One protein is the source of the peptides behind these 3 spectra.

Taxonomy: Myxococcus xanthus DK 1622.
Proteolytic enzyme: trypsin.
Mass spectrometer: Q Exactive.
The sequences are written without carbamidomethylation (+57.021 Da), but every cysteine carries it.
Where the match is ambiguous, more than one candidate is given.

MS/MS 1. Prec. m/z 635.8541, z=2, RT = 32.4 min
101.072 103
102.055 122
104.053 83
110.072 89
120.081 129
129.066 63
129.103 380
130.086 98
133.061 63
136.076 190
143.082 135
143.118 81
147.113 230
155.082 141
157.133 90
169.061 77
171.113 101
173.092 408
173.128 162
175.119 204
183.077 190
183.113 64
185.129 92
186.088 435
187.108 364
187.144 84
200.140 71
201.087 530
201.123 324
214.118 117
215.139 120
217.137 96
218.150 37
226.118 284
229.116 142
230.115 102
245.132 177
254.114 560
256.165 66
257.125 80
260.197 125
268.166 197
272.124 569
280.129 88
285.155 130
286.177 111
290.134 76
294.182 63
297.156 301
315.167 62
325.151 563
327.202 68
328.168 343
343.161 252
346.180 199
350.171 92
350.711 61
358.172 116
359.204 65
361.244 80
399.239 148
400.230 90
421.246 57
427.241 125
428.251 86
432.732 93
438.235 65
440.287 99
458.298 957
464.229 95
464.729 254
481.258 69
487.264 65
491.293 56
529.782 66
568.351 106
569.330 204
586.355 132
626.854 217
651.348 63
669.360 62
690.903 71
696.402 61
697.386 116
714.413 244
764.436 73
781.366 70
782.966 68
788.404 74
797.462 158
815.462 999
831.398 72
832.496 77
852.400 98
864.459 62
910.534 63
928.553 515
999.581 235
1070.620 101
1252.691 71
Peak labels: 147.113: y1 +K; 260.197: y2 +L; 361.244: y3 +T; 458.298: y4 +P; 586.355: y5 +Q; 714.413: y6 +Q; 815.462: y7 +T; 928.553: y8 +L; 999.581: y9 +A; 1070.620: y10 +A; 201.087: b2 +EA; 272.124: b3 +A; 343.161: b4 +A; 129.103: y1-H2O; 130.086: y1-NH3; 440.287: y4-H2O; 568.351: y5-H2O; 569.330: y5-NH3; 696.402: y6-H2O; 697.386: y6-NH3; 910.534: y8-H2O; 491.293: y9-H2O 2+; 183.077: b2-H2O; 254.114: b3-H2O; 325.151: b4-H2O; 438.235: b5-H2O; 102.055: a1; 173.092: a2; 315.167: a4; 626.854: parent-H2O 2+; 143.082: int(AA); 157.133: int(AL-CO); 185.129: int(AL); 187.144: int(LT-CO); 214.118: int(AAA); 215.139: int(LT); 226.118: int(QP); 230.115: int(TQ); 256.165: int(AAL); 268.166: int(ALT-H2O); 286.177: int(ALT); 327.202: int(AAAL); 358.172: int(TQQ); 101.072: imm. Q
Candidate: EAAALTQQPTLK
Confidence in the match: 99%
Further peaks fit a co-eluting peptide: AGAGYAM(ox)FSPQR (2+, m/z 636.30): 129.066: b2; 175.119: y1; 257.125: b4; 400.230: y3; 487.264: y4; 781.366: y6; 852.400: y7

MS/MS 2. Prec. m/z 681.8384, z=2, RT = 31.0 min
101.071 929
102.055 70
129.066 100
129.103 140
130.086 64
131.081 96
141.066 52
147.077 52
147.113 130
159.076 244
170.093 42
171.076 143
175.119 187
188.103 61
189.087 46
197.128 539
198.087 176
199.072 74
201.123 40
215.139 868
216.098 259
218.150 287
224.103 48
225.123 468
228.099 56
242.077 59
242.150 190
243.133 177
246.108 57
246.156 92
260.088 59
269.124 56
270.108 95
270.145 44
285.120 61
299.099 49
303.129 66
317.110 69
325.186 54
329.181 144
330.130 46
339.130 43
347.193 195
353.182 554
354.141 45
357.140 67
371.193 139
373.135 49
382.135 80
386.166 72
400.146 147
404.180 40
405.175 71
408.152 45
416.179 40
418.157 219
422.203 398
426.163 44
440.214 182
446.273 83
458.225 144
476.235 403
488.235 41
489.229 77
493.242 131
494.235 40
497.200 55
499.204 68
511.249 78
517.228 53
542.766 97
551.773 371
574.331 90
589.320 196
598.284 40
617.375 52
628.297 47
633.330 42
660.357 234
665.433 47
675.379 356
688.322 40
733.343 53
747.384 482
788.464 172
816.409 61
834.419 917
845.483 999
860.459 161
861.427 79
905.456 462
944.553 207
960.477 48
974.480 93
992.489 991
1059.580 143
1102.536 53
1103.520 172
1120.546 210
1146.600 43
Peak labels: 147.113: y1 +K; 218.150: y2 +A; 347.193: y3 +E; 476.235: y4 +E; 589.320: y5 +I; 660.357: y6 +A; 747.384: y7 +S; 834.419: y8 +S; 905.456: y9 +A; 992.489: y10 +S; 1120.546: y11 +Q; 243.133: b2 +EL; 371.193: b3 +Q; 458.225: b4 +S; 129.103: y1-H2O; 130.086: y1-NH3; 201.123: y2-NH3; 329.181: y3-H2O; 816.409: y8-H2O; 974.480: y10-H2O; 488.235: y10-NH3 2+; 1102.536: y11-H2O; 1103.520: y11-NH3; 551.773: y11-H2O 2+; 225.123: b2-H2O; 353.182: b3-H2O; 440.214: b4-H2O; 511.249: b5-H2O; 598.284: b6-H2O; 102.055: a1; 215.139: a2; 228.099: int(SAS-H2O); 242.150: int(LQ); 246.108: int(SAS); 330.130: int(EEA); 101.071: imm. Q
Candidate: ELQSASSAIEEAK
Confidence in the match: 99%
Further peaks fit a co-eluting peptide: TGGSDVGLTQTVAR (2+, m/z 681.35): 159.076: b2; 175.119: y1; 216.098: b3; 246.156: y2; 303.129: b4; 418.157: b5; 446.273: y4; 517.228: b6; 574.331: y5; 675.379: y6; 788.464: y7; 845.483: y8; 944.553: y9; 1059.580: y10

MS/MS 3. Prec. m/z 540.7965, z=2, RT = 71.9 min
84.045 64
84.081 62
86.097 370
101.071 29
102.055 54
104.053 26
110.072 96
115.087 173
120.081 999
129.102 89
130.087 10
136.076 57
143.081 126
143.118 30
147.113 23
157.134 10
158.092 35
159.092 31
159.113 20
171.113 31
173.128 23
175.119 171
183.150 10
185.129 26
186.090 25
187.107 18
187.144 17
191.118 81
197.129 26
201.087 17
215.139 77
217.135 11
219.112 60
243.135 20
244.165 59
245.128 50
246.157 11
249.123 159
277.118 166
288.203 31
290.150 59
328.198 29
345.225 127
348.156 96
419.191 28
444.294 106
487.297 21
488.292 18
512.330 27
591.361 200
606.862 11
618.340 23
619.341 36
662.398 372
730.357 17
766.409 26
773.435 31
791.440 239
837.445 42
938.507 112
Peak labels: 175.119: y1 +R; 288.203: y2 +L; 345.225: y3 +G; 444.294: y4 +V; 591.361: y5 +F; 662.398: y6 +A; 791.440: y7 +E; 938.507: y8 +F; 143.081: b2 +AA; 290.150: b3 +F; 419.191: b4 +E; 158.092: y1-NH3; 328.198: y3-NH3; 773.435: y7-H2O; 115.087: a2; 143.118: int(GL-CO); 171.113: int(GL); 191.118: int(AF-CO); 201.087: int(EA); 219.112: int(AF); 249.123: int(FE-CO); 277.118: int(FE); 348.156: int(AFE); 84.045: imm. E-H2O; 86.097: imm. L/I; 102.055: imm. E; 120.081: imm. F
Candidate: AAFEAFVGLR
Confidence in the match: 99%

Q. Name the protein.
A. Conserved domain protein (MXAN_6050, Q1CZI8).

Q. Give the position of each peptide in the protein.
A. EAAALTQQPTLK (272-283), AAFEAFVGLR (331-340), ELQSASSAIEEAK (482-494).

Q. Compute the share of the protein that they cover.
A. 35 of 639 amino acid residues (5%).